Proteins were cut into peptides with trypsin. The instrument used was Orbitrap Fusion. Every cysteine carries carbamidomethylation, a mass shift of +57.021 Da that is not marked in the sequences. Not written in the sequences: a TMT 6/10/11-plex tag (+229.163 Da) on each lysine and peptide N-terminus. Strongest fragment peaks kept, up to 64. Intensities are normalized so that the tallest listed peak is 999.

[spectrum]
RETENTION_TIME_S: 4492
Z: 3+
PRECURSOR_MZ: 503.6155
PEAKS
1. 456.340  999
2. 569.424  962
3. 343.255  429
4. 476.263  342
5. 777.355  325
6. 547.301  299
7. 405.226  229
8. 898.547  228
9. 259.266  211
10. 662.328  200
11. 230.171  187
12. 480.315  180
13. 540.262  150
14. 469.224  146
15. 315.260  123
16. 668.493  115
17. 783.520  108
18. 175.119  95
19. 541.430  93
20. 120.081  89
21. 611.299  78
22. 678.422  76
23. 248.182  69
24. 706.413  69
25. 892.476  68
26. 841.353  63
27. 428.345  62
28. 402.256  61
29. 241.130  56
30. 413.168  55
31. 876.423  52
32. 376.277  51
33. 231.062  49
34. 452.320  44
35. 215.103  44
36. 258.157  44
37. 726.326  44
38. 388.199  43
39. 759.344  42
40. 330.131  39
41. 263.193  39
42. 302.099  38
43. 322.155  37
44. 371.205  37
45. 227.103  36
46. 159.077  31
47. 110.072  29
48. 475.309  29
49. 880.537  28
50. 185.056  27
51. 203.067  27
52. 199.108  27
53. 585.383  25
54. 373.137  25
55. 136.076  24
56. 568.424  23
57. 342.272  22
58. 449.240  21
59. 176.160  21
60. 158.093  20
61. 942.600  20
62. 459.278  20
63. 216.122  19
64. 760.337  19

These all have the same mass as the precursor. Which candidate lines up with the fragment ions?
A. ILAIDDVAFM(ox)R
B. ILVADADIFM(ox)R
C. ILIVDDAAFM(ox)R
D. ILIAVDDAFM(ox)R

C, i.e. ILIVDDAAFM(ox)R.

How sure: 99%
Fragment matches: F immonium (120.08), y1-NH3 (158.09), y1 (175.12), DD-CO internal (203.07), VD internal (215.10), tag ion (230.17), DD internal (231.06), y2-CH4SO (258.16), DDA internal (302.10), a1 (315.26), y2 (322.16), VDD internal (330.13), b1 (343.26), DDAA internal (373.14), y3-CH4SO (405.23), a2 (428.35), b2 (456.34), y3 (469.22), y4-CH4SO (476.26), y4 (540.26), a3 (541.43), y5-CH4SO (547.30), b3 (569.42), y5 (611.30), y6-CH4SO (662.33), b4 (668.49), y6 (726.33), y7-CH4SO (777.36), b5 (783.52), y7 (841.35), y8-CH4SO (876.42), b6-H2O (880.54), b6 (898.55)